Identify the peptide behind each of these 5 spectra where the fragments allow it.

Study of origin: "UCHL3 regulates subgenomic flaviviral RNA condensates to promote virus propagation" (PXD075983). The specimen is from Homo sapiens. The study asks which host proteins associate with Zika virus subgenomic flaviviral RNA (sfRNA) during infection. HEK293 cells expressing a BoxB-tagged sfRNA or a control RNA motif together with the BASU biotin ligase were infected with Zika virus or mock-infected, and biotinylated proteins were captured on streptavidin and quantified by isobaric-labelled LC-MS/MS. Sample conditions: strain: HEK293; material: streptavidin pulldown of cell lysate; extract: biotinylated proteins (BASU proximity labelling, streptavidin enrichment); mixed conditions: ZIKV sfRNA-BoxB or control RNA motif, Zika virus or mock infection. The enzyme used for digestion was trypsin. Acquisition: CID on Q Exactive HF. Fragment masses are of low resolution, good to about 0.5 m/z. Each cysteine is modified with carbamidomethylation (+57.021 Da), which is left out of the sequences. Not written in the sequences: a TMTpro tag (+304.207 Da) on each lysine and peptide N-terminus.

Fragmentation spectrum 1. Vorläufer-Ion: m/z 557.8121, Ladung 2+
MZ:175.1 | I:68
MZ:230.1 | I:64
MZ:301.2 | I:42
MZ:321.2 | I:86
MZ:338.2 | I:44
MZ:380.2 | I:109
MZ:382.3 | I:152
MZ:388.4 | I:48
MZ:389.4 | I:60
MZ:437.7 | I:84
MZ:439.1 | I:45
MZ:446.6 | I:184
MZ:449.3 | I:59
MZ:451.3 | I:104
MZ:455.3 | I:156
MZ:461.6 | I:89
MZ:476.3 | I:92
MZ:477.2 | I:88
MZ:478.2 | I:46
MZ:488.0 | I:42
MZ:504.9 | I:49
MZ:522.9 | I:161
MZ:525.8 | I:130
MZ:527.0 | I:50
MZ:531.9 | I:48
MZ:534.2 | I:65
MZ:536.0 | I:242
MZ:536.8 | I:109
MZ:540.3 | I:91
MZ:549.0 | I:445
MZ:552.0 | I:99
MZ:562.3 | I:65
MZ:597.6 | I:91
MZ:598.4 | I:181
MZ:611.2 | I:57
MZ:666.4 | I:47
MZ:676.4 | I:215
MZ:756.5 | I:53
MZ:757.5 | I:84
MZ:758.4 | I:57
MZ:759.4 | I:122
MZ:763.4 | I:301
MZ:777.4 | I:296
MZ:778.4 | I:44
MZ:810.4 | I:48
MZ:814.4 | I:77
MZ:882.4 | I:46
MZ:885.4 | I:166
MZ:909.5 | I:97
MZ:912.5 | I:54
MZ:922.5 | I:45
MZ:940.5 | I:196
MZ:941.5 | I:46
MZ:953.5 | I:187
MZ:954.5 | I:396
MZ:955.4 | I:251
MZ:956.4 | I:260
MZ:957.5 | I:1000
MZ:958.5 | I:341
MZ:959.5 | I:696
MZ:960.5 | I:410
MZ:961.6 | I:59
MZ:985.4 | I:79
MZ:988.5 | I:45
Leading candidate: unidentified

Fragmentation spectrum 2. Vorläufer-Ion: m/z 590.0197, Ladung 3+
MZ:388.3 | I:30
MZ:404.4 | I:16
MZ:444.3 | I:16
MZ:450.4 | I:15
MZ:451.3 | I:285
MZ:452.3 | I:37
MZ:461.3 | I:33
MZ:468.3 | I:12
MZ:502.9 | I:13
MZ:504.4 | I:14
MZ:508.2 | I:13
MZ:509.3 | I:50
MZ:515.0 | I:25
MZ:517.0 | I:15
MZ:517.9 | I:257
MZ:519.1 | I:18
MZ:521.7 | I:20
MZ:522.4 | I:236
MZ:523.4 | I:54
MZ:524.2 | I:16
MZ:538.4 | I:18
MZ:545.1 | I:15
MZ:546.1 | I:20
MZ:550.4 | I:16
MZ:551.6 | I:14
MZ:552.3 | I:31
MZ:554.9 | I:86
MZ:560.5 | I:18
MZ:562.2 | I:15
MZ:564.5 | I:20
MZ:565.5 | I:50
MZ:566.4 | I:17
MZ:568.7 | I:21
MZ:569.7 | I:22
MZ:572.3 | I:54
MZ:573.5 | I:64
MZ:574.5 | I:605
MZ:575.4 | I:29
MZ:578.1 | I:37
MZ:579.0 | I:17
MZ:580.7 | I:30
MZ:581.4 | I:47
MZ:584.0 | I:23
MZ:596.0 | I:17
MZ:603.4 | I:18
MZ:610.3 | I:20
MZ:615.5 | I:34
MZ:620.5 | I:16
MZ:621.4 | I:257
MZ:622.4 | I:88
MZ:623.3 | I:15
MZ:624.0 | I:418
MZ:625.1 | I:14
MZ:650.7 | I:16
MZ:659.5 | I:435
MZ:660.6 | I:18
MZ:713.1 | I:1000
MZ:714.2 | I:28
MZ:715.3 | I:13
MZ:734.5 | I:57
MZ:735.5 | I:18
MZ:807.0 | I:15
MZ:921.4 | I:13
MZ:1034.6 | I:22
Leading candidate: SGASEANLIVAK, very high
Protein's organism: Homo sapiens
Assignments:
MZ:388.3 | I:30 | annotation:n/a
MZ:404.4 | I:16 | annotation:n/a
MZ:444.3 | I:16 | annotation:n/a
MZ:450.4 | I:15 | annotation:n/a
MZ:451.3 | I:285 | annotation:y1
MZ:452.3 | I:37 | annotation:n/a
MZ:461.3 | I:33 | annotation:b7 2+
MZ:468.3 | I:12 | annotation:n/a
MZ:502.9 | I:13 | annotation:n/a
MZ:504.4 | I:14 | annotation:n/a
MZ:508.2 | I:13 | annotation:n/a
MZ:509.3 | I:50 | annotation:n/a
MZ:515.0 | I:25 | annotation:n/a
MZ:517.0 | I:15 | annotation:n/a
MZ:517.9 | I:257 | annotation:b8 2+
MZ:519.1 | I:18 | annotation:n/a
MZ:521.7 | I:20 | annotation:n/a
MZ:522.4 | I:236 | annotation:y2
MZ:523.4 | I:54 | annotation:y2 13C
MZ:524.2 | I:16 | annotation:n/a
MZ:538.4 | I:18 | annotation:n/a
MZ:545.1 | I:15 | annotation:n/a
MZ:546.1 | I:20 | annotation:n/a
MZ:550.4 | I:16 | annotation:n/a
MZ:551.6 | I:14 | annotation:n/a
MZ:552.3 | I:31 | annotation:n/a
MZ:554.9 | I:86 | annotation:n/a
MZ:560.5 | I:18 | annotation:n/a
MZ:562.2 | I:15 | annotation:n/a
MZ:564.5 | I:20 | annotation:n/a
MZ:565.5 | I:50 | annotation:b9-H2O 2+
MZ:566.4 | I:17 | annotation:n/a
MZ:568.7 | I:21 | annotation:n/a
MZ:569.7 | I:22 | annotation:n/a
MZ:572.3 | I:54 | annotation:n/a
MZ:573.5 | I:64 | annotation:n/a
MZ:574.5 | I:605 | annotation:b9 2+
MZ:575.4 | I:29 | annotation:n/a
MZ:578.1 | I:37 | annotation:n/a
MZ:579.0 | I:17 | annotation:n/a
MZ:580.7 | I:30 | annotation:n/a
MZ:581.4 | I:47 | annotation:y8 2+
MZ:584.0 | I:23 | annotation:n/a
MZ:596.0 | I:17 | annotation:n/a
MZ:603.4 | I:18 | annotation:n/a
MZ:610.3 | I:20 | annotation:n/a
MZ:615.5 | I:34 | annotation:n/a
MZ:620.5 | I:16 | annotation:n/a
MZ:621.4 | I:257 | annotation:y3
MZ:622.4 | I:88 | annotation:y3 13C
MZ:623.3 | I:15 | annotation:n/a
MZ:624.0 | I:418 | annotation:b10 2+
MZ:625.1 | I:14 | annotation:n/a
MZ:650.7 | I:16 | annotation:n/a
MZ:659.5 | I:435 | annotation:b11 2+
MZ:660.6 | I:18 | annotation:n/a
MZ:713.1 | I:1000 | annotation:n/a
MZ:714.2 | I:28 | annotation:n/a
MZ:715.3 | I:13 | annotation:n/a
MZ:734.5 | I:57 | annotation:y4
MZ:735.5 | I:18 | annotation:y4 13C
MZ:807.0 | I:15 | annotation:n/a
MZ:921.4 | I:13 | annotation:n/a
MZ:1034.6 | I:22 | annotation:b8

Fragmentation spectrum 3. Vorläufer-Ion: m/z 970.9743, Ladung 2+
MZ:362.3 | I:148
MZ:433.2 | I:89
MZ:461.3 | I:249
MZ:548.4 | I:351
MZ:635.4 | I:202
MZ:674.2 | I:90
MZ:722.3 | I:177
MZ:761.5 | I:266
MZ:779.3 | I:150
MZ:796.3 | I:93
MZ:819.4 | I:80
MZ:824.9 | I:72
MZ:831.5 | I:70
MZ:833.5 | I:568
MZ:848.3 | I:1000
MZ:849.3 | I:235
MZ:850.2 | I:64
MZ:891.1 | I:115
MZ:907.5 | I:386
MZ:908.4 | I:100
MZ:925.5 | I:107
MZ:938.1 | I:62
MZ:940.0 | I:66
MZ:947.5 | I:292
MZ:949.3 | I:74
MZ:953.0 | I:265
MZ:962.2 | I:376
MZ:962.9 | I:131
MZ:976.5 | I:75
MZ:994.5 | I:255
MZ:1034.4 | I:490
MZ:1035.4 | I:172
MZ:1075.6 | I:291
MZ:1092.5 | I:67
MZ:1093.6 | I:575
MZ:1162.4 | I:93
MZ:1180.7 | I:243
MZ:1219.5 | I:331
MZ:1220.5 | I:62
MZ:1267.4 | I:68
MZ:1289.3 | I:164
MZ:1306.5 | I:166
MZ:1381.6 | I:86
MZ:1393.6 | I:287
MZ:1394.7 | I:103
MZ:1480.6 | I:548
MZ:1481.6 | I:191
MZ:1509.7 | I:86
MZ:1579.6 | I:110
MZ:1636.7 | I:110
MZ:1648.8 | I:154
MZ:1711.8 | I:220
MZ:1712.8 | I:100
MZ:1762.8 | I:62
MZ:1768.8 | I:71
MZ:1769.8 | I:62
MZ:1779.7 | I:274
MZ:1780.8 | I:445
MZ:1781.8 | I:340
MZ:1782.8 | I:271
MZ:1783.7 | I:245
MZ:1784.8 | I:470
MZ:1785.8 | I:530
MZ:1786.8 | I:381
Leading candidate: not identified

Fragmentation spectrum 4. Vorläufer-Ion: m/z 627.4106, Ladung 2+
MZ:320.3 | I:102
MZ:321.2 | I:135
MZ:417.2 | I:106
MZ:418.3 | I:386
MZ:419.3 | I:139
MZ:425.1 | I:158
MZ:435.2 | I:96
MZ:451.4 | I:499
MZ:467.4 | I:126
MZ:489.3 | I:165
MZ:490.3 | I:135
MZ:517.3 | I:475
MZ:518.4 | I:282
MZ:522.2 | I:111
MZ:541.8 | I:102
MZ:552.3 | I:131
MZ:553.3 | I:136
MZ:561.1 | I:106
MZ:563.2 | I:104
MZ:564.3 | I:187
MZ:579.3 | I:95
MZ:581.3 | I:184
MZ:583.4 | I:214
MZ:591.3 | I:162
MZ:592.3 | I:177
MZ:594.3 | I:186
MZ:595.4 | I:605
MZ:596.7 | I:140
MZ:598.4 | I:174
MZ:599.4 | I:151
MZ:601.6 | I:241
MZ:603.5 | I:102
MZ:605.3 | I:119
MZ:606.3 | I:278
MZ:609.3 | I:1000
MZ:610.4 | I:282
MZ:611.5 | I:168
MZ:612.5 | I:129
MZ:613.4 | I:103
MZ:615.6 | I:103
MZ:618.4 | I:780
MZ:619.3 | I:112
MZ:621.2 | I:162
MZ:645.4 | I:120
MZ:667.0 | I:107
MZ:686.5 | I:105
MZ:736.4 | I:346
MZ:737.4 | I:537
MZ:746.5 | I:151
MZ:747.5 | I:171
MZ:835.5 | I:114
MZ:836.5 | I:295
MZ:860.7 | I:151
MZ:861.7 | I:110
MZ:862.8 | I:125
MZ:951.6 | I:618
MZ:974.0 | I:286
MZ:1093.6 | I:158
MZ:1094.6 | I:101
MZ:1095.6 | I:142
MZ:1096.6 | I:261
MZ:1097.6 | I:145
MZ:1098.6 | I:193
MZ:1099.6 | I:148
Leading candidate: unknown

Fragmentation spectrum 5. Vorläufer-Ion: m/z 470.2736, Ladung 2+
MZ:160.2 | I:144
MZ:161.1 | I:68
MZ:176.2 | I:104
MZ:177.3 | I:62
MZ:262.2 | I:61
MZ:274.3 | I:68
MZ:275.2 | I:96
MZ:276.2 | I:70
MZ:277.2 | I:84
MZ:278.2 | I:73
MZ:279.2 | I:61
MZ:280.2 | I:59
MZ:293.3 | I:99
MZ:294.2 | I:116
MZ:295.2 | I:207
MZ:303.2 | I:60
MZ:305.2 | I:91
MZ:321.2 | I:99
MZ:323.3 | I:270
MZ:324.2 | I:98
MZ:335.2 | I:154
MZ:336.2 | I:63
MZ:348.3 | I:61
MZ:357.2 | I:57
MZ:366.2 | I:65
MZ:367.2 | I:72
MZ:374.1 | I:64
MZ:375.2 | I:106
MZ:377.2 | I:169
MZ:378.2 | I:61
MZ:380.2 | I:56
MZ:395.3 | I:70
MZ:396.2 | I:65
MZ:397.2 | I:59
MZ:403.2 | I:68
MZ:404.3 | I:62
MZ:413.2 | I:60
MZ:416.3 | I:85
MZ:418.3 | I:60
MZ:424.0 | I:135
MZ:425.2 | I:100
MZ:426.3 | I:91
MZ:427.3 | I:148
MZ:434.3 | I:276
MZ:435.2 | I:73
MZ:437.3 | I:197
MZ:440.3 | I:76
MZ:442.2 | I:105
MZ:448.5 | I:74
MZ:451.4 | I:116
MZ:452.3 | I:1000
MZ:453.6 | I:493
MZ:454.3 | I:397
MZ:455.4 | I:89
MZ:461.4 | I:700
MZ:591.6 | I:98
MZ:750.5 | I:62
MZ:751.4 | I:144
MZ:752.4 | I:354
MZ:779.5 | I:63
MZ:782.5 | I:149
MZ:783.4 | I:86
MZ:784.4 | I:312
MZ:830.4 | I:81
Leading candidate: no peptide assigned